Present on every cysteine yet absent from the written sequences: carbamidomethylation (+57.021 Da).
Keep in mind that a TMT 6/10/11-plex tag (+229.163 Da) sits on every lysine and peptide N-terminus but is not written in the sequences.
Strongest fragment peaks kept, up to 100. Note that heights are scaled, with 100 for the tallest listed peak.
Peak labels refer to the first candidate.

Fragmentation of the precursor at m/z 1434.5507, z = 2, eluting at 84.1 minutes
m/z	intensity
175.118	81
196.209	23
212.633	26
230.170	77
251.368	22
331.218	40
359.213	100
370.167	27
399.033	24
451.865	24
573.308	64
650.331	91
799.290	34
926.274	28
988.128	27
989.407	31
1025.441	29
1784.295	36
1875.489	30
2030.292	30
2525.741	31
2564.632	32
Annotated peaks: 175.12 = y1; 650.33 = y6; 1025.44 = y9; 359.21 = b1; 573.31 = b3; 331.22 = a1; 230.17 = tag ion
Candidate: EVDQDDEENS[+79.9663]EEDEMDSGTMVR
Confidence in the match: tentative, 60%
Alternative assignments: something else - tentative, 40%
Neutral mass: 2867.087 Da

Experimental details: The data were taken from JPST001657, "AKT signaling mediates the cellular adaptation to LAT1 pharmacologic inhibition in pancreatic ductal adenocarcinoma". The sample material stems from Homo sapiens. Experimental condition: strain: MIA PaCa-2; material: cells. The enzyme used for digestion was trypsin. Run on Q Exactive.